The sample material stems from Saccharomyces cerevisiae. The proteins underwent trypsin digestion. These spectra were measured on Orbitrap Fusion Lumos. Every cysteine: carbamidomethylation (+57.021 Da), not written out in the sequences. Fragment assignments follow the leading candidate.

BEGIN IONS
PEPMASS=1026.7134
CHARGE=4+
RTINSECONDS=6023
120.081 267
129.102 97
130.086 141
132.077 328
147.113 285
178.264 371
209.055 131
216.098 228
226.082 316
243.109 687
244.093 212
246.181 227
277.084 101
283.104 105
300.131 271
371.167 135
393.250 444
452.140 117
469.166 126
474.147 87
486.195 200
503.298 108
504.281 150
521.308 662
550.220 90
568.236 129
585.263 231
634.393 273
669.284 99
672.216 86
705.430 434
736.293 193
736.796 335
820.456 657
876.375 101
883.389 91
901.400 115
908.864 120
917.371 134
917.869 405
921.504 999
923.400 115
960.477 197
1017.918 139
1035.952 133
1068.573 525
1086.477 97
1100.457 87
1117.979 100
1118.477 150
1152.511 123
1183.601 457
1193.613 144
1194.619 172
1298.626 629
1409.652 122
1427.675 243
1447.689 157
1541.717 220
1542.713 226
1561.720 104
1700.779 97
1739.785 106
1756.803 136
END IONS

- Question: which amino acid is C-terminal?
  K (lysine).

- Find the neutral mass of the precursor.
  Using (m/z − 1.00728) × 4, the mass is 4102.824 Da.

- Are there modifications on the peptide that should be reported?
  Yes. Modification(s): oxidation on M21.

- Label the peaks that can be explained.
  y8 at 921.504, b2 at 243.109, y4 at 521.308, y7 at 820.456, y11 at 1298.626, y9 at 1068.573, y10 at 1183.601, y3 at 393.250, y6 at 705.430, b2-NH3 at 226.082, y1 at 147.113, y5 at 634.393, b3 at 300.131, imm(F) at 120.081, y12 at 1427.675, b6 at 585.263, internal TN at 216.098, y2 at 246.181, y13 M+1 at 1542.713, y13 at 1541.717, internal QD at 244.093, b5 at 486.195, b21²⁺ M+1 at 1118.477, y4-NH3 at 504.281, y1-NH3 at 130.086, y16 at 1756.803, b4 at 371.167, b20-NH3²⁺ at 1035.952, b6-NH3 at 568.236, b5-NH3 at 469.166, y12-H2O at 1409.652, b9 at 901.400, b18²⁺ at 923.400, y4-H2O at 503.298, y16-NH3 at 1739.785, b3-NH3 at 283.104, internal EM(+15.99) at 277.084, b21²⁺ at 1117.979, b7-NH3 at 669.284, y1-H2O at 129.102, b9-H2O at 883.389, internal NEDD at 474.147

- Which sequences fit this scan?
  NQGADVTNTTQDNGGDKELEM(+15.99)IGGTNEDDFTDAIQFVK
Confidence in the match: 99%

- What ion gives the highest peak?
  It is y8 at m/z 921.504: the last 8 residues (TDAIQFVK), charge 1+.